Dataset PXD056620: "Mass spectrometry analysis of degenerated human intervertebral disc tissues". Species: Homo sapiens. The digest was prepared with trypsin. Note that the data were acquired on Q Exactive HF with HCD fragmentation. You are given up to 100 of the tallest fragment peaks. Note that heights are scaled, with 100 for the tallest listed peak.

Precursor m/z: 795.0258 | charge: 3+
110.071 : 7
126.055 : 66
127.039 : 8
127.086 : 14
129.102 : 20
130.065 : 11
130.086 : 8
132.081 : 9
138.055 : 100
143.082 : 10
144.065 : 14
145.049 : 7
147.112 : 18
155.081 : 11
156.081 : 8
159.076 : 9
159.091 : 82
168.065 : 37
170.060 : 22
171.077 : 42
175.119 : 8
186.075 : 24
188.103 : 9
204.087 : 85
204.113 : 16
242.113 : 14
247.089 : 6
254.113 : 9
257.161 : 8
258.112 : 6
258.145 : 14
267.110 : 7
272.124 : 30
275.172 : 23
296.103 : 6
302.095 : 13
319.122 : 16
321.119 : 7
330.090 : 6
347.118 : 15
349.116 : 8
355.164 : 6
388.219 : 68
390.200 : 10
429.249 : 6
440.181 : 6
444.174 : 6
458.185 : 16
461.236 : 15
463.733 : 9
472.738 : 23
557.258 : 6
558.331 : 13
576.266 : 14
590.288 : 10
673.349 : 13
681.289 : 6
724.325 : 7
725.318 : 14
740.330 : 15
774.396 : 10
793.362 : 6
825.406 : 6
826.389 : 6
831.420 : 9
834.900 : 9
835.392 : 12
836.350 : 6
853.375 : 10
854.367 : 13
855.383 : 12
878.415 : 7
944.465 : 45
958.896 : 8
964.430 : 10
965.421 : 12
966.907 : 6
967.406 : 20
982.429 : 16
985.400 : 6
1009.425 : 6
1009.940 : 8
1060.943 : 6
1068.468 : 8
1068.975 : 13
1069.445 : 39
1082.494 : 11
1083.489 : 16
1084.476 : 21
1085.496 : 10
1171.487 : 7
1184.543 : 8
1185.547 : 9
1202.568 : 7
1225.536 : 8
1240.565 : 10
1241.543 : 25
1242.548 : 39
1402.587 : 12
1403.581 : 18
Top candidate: GEP(+15.99)GTP(+15.99)GSP(+15.99)GPAGASGNP(+15.99)GTDGIP(+15.99)GAK - 65%
Observed mass: 2382.056 Da
Annotation:
y1-H2O: 129.10
y1-NH3: 130.09
y1: 147.11
a2: 159.08
P(+15.99)GA internal: 242.11
y3-H2O: 257.16
y3-NH3: 258.15
a3: 272.12
y3: 275.17
SP(+15.99)GP internal: 355.16
y4: 388.22
b5-H2O: 440.18
P(+15.99)GTDG internal: 444.17
b5: 458.19
y10-H2O^2+: 463.73
y10^2+: 472.74
P(+15.99)GTDGI internal: 557.26
y6: 558.33
y7: 673.35
y8: 774.40
y19-NH3^2+: 826.39
y9: 831.42
y19^2+: 834.90
y20^2+: 878.42
y10: 944.47
b11: 982.43
y13-H2O: 1184.54
y13-NH3: 1185.55
y13: 1202.57